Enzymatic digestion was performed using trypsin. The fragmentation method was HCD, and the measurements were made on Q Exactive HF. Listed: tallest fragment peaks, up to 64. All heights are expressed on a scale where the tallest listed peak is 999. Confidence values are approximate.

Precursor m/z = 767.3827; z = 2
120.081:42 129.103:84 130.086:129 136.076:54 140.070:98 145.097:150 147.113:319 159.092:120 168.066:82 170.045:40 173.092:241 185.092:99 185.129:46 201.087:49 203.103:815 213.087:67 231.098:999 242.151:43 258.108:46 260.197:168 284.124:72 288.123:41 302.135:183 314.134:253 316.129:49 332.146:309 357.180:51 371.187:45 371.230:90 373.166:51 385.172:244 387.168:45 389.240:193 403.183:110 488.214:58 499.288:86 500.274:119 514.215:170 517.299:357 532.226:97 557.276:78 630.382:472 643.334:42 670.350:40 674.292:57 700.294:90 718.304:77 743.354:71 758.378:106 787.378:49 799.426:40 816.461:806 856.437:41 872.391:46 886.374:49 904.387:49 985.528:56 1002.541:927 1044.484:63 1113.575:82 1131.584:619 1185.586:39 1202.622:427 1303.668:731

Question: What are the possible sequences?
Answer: TETAEWWLQEIK
Match probability: 99%

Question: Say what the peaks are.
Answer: 231.098 is b2, 1002.541 is y7, 203.103 is a2, 816.461 is y6, 1303.668 is y10, 1131.584 is y8, 630.382 is y5, 1202.622 is y9, 517.299 is y4, 147.113 is y1, 332.146 is b3, 314.134 is b3-H2O, 385.172 is b4-H2O, 173.092 is internal TA, 389.240 is y3, 302.135 is internal ETA, 514.215 is b5-H2O, 260.197 is y2, 145.097 is internal TA-CO, 130.086 is y1-NH3, 159.092 is imm W, 500.274 is y4-NH3, 403.183 is b4, 758.378 is prec-H2O²⁺, 532.226 is b5, 700.294 is b6-H2O, 371.230 is y3-H2O, 499.288 is y4-H2O, 129.103 is y1-H2O, 1113.575 is y8-H2O, 557.276 is internal WLQE, 718.304 is b6, 284.124 is internal ETA-H2O, 213.087 is b2-H2O, 488.214 is internal TAEW, 373.166 is internal WW, 886.374 is b7-H2O, 316.129 is internal EW, 904.387 is b7, 201.087 is internal AE, 258.108 is internal QE, 387.168 is internal AEW, 242.151 is internal LQ, 643.334 is y10-H2O²⁺, 1185.586 is y9-NH3